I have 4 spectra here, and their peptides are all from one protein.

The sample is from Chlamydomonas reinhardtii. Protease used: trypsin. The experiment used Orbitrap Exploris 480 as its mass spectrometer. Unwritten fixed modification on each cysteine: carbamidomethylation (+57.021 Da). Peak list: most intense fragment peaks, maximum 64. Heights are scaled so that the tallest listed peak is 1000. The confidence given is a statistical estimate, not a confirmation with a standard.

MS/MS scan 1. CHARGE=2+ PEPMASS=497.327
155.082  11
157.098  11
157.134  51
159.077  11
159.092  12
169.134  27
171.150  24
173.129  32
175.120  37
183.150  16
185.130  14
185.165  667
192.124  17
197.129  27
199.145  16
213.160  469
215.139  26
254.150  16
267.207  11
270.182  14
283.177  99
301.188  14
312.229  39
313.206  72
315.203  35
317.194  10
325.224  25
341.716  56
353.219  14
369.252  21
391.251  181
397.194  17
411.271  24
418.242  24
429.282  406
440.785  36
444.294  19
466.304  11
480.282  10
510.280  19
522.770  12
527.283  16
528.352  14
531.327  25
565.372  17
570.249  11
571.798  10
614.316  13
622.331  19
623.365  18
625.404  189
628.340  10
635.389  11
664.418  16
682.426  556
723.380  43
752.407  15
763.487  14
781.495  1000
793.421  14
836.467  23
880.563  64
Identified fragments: y(4)+ = 429.282; y(5)+ = 528.352; y(6)+ = 625.404; y(6)++ = 313.206; y(7)+ = 682.426; y(7)++ = 341.716; y(8)+ = 781.495; y(8)++ = 391.251; y(9)+ = 880.563; y(9)++ = 440.785; b(2)+ = 213.160; b(3)+ = 312.229; b(4)+ = 369.252; b(5)+ = 466.304; b(6)+ = 565.372; y(3)-NH3+ = 315.203; y(4)-H2O+ = 411.271; a(2)+ = 185.165; internal-GP = 155.082; internal-VG = 157.098; internal-PV-CO = 169.134; internal-VV-CO = 171.150; internal-PV = 197.129; internal-VV = 199.145; internal-VGP = 254.150; internal-PGK = 283.177; internal-VVGP = 353.219
Top hit: LVVGPVPGKK
Estimated confidence: 0.99

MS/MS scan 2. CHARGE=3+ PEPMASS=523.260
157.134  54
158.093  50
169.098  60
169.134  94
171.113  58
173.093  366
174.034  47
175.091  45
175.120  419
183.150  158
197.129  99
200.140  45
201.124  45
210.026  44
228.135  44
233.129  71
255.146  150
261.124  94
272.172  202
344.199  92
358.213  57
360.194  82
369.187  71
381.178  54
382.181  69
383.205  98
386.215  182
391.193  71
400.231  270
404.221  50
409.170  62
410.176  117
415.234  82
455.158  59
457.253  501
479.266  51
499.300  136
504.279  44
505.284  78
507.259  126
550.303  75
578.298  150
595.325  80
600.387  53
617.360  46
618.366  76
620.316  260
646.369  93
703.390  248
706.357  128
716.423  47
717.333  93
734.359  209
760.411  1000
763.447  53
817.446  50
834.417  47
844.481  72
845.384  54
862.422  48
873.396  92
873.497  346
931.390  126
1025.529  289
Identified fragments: y(1)+ = 175.120; y(2)+ = 272.172; y(3)+ = 386.215; y(4)+ = 457.253; y(5)+ = 620.316; y(6)+ = 734.359; y(7)+ = 862.422; b(2)+ = 261.124; b(3)+ = 360.194; b(4)+ = 507.259; b(5)+ = 578.298; b(6)+ = 706.357; b(7)+ = 834.417; y(1)-NH3+ = 158.093; y(2)-NH3+ = 255.146; y(3)-NH3+ = 369.187; y(6)-NH3+ = 717.333; y(7)-NH3+ = 845.384; a(2)+ = 233.129; a(4)+ = 479.266; a(5)+ = 550.303; internal-PVF = 344.199; internal-PVFA = 415.234
Top hit: YPVFAQQNYANPR
Estimated confidence: 0.99

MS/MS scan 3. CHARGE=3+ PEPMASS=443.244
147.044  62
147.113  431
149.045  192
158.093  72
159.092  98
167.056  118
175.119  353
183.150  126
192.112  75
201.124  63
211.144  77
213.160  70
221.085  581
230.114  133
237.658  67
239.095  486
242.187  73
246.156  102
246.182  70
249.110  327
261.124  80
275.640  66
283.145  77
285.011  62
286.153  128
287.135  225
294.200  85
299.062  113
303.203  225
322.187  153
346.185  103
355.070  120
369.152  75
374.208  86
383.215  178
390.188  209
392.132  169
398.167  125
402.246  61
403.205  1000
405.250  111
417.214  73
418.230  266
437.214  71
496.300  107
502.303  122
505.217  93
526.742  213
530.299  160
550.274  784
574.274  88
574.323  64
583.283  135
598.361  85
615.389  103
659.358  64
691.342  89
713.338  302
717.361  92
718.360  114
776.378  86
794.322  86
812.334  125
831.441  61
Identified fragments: y(1)+ = 175.119; y(3)+ = 346.185; y(4)+ = 403.205; y(5)+ = 550.274; y(5)++ = 275.640; y(6)+ = 713.338; b(2)+ = 242.187; b(3)+ = 405.250; b(4)+ = 502.303; b(5)+ = 615.389; y(1)-NH3+ = 158.093; b(5)-NH3+ = 598.361; internal-YPI = 374.208
Top hit: LKYPIYFGGNR
Estimated confidence: 0.99

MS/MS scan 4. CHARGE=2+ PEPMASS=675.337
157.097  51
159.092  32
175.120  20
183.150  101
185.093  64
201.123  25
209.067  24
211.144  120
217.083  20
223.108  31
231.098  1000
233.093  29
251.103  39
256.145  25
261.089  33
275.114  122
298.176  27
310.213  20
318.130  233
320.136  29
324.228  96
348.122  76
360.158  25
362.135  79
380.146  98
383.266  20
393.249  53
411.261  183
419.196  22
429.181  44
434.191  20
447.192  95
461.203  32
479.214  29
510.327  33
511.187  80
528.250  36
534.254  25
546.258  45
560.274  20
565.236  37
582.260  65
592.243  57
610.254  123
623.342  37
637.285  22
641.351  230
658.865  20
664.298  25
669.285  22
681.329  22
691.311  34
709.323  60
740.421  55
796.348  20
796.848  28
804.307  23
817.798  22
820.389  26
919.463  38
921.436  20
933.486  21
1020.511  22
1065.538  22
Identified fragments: y(2)+ = 231.098; y(3)+ = 318.130; y(6)+ = 641.351; y(7)+ = 740.421; b(2)+ = 251.103; b(3)+ = 380.146; b(4)+ = 511.187; b(5)+ = 610.254; b(6)+ = 709.323; b(8)+ = 919.463; y(6)-H2O+ = 623.342; b(2)-H2O+ = 233.093; b(3)-H2O+ = 362.135; b(5)-H2O+ = 592.243; b(6)-H2O+ = 691.311; a(2)+ = 223.108; a(5)+ = 582.260; a(6)+ = 681.329; internal-SP-CO = 157.097; internal-PI-CO = 183.150; internal-SP = 185.093; internal-LS = 201.123; internal-PI = 211.144; internal-SE = 217.083; internal-EM = 261.089; internal-LSP = 298.176; internal-VPI = 310.213; internal-PIL = 324.228; internal-SEM = 348.122; internal-EMV = 360.158; internal-PILS = 411.261; internal-SEMV = 447.192
Top hit: YSEMVVPILSPD
Estimated confidence: 0.99

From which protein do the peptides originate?
Cytochrome f (petA, P23577).

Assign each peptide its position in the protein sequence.
YPVFAQQNYANPR (32-44), LVVGPVPGKK (144-153), YSEMVVPILSPD (154-165), LKYPIYFGGNR (175-185).

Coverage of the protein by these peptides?
15% (46 of 317 residues).